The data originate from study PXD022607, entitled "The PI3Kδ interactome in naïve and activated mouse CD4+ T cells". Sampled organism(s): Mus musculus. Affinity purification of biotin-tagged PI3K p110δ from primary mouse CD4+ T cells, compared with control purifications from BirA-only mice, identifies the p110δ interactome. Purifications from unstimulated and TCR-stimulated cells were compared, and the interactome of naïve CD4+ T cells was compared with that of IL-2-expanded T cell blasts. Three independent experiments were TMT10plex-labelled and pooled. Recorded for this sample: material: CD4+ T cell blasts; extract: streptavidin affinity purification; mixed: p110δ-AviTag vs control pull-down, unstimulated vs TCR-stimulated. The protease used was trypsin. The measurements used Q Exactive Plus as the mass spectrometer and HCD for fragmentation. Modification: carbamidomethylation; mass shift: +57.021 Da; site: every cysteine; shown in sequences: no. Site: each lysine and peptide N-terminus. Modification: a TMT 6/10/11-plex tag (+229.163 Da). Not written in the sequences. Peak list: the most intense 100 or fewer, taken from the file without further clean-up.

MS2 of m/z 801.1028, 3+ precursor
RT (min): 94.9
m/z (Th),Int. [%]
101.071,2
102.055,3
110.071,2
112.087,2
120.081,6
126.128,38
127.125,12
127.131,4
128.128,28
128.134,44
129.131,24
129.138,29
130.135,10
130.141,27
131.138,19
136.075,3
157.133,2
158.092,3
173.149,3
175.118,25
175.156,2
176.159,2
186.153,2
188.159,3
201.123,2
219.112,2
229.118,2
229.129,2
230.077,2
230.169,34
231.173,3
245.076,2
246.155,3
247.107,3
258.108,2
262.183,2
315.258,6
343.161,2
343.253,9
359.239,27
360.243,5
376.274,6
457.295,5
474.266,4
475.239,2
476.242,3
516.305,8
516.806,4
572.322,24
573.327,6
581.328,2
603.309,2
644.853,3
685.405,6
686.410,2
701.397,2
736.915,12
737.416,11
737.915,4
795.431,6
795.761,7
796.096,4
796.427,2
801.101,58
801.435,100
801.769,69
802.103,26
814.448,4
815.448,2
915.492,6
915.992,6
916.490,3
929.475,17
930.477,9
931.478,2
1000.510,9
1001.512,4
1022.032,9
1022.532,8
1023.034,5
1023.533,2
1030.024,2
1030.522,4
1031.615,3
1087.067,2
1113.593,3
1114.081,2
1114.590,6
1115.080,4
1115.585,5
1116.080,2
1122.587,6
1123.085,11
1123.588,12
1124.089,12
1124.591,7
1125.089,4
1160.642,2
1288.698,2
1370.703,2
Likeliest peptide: LNDLEDALQQ(deam)AKEDLAR 99%
Modified residues: deamidation on Q10 | Calculated mass: 2400.2902 Da | Precursor mass error: -1.5 ppm | Cleavages seen: 15 of 16 | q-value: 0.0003 | From protein: Keratin, type II cytoskeletal 1 (KRT1, P04264) | Measured neutral mass: 2400.287 Da
Assigned peaks: 101.071 immonium Q, 102.055 immonium E, 112.087 immonium R-NH3, 126.128 reporter, 127.125 reporter, 127.131 reporter, 128.128 reporter, 128.134 reporter, 129.131 reporter, 129.138 reporter, 130.135 reporter, 130.141 reporter, 131.138 reporter, 158.092 y1-NH3, 175.118 y1, 201.123 int DL-CO, 229.118 int DL, 229.129 y2-NH3, 230.077 int ND, 230.169 whole tag, 231.173 whole tag 13C, 245.076 int ED, 246.155 y2, 258.108 int QQ(deam), 315.258 a1, 343.161 int NDL, 343.253 b1, 359.239 y3, 360.243 y3 13C, 457.295 b2, 474.266 y4, 516.305 y7 2+, 516.806 y7 2+ 13C, 572.322 b3, 573.327 b3 13C, 603.309 y5, 644.853 y9 2+, 685.405 b4, 686.410 b4 13C, 701.397 y10 2+, 736.915 y11 2+, 737.416 y11 2+ 13C, 737.915 y11 2+ 13C2, 795.431 p-NH3 3+, 795.761 p-NH3 3+ 13C, 796.096 p-NH3 3+ 13C2, 796.427 p-NH3 3+ 13C3, 801.101 p 3+, 801.435 p 3+ 13C, 801.769 p 3+ 13C2, 802.103 p 3+ 13C3, 814.448 b5, 815.448 b5 13C, 915.492 y14 2+, 915.992 y14 2+ 13C, 916.490 y14 2+ 13C2, 929.475 b6, 930.477 b6 13C, 931.478 b6 13C2, 1000.510 b7, 1001.512 b7 13C, 1022.032 b14 2+, 1022.532 b14 2+ 13C, 1023.034 b14 2+ 13C2, 1023.533 b14 2+ 13C3, 1030.024 y16 2+, 1030.522 y16 2+ 13C, 1113.593 b8, 1160.642 y8, 1288.698 y9, 1370.703 b10